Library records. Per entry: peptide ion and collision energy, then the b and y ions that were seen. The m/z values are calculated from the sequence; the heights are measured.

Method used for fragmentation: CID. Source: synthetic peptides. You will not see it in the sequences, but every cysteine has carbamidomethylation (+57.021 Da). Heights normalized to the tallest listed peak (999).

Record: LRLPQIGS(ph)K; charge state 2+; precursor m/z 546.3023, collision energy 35
240.668	60	b4++
242.612	100	y4++
270.192	420	b2+
304.698	60	b5++
306.641	30	y5++
314.111	90	y2+
355.168	180	y6++
361.240	110	b6++
371.133	200	y3+
383.277	969	b3+
389.750	90	b7++
411.710	90	y7++
473.250	150	b8++
480.329	250	b4+
484.217	430	y4+
489.760	90	y8++
608.388	500	b5+
612.275	200	y5+
709.328	999	y6+
721.472	709	b6+
778.493	280	b7+
822.412	340	y7+
945.492	120	b8+
978.513	30	y8+

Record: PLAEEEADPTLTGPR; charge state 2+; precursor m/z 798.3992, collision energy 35
282.181	40	b3+
329.193	40	y3+
411.224	90	b4+
430.241	70	y4+
540.266	110	b5+
543.325	40	y5+
593.291	10	y11++
644.373	20	y6+
669.309	160	b6+
740.346	170	b7+
741.425	999	y7+
855.373	559	b8+
856.452	470	y8+
927.489	310	y9+
1053.474	20	b10+
1056.532	240	y10+
1166.558	50	b11+
1185.575	190	y11+
1267.605	50	b12+
1314.617	110	y12+
1385.654	170	y13+

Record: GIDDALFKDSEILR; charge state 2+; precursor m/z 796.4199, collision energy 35
286.140	20	b3+
288.203	30	y2+
401.167	130	b4+
430.729	20	b8++
472.204	130	b5+
504.280	70	y8++
530.330	50	y4+
531.759	10	b10++
560.822	70	y9++
585.288	90	b6+
596.340	350	y10++
617.362	490	y5+
653.854	490	y11++
711.367	390	y12++
732.356	759	b7+
767.909	40	y13++
860.451	689	b8+
975.478	260	b9+
1007.552	999	y8+
1062.510	20	b10+
1120.636	350	y9+
1191.553	150	b11+
1304.637	40	b12+
1306.700	20	y11+
1417.721	60	b13+
1421.727	30	y12+

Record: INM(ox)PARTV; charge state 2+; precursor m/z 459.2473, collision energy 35
219.134	70	y2+
228.134	250	b2+
345.684	380	y6++
350.184	40	b6++
375.235	380	y3+
400.708	170	b7++
402.705	360	y7++
446.272	20	y4+
543.325	999	y5+
690.360	300	y6+
699.361	70	b6+
804.403	20	y7+